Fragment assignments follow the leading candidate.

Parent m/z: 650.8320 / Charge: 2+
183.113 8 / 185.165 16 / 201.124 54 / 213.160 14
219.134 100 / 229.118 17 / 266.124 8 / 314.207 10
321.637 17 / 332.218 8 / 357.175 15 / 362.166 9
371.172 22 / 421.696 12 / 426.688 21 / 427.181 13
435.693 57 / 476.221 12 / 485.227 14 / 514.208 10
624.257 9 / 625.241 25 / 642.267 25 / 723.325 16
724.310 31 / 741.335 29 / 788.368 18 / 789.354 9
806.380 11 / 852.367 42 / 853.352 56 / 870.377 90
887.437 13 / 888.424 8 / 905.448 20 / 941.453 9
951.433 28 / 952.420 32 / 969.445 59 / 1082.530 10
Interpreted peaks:
* 185.165 = int(VL-CO)
* 201.124 = y2-H2O
* 213.160 = int(VL)
* 219.134 = y2
* 229.118 = int(VE)
* 266.124 = b2
* 314.207 = y3-H2O
* 321.637 = b5 2+
* 332.218 = y3
* 357.175 = int(QVE)
* 362.166 = b6-H2O 2+
* 371.172 = b6 2+
* 426.688 = b7-H2O 2+
* 427.181 = b7-NH3 2+
* 435.693 = b7 2+
* 476.221 = b8-H2O 2+
* 485.227 = b8 2+
* 514.208 = b4
* 624.257 = b5-H2O
* 625.241 = b5-NH3
* 642.267 = b5
* 723.325 = b6-H2O
* 724.310 = b6-NH3
* 741.335 = b6
* 806.380 = b7-CH4SO
* 852.367 = b7-H2O
* 853.352 = b7-NH3
* 870.377 = b7
* 905.448 = b8-CH4SO
* 941.453 = a8
* 951.433 = b8-H2O
* 952.420 = b8-NH3
* 969.445 = b8
* 1082.530 = b9
Best hit: QHM(+15.99)TQVEVLSL [99%]
Modifications: oxidation on M3 | Molecular formula: C55H93N15O19S | Calculated mass: 1299.6493 Da | Matched intensity: 93% | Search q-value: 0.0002 | Precursor neutral mass: 1299.649 Da | Order not fixed by the main ion series: Q1-H2, M3-T4, S10-L11

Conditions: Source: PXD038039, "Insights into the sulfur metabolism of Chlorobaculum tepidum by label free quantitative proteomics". The origin of the sample is Chlorobaculum tepidum TLS. The sample: material: extracellular sulfur globules; time: 20 hours post incubation. Protease: trypsin. Fragmentation was done with HCD.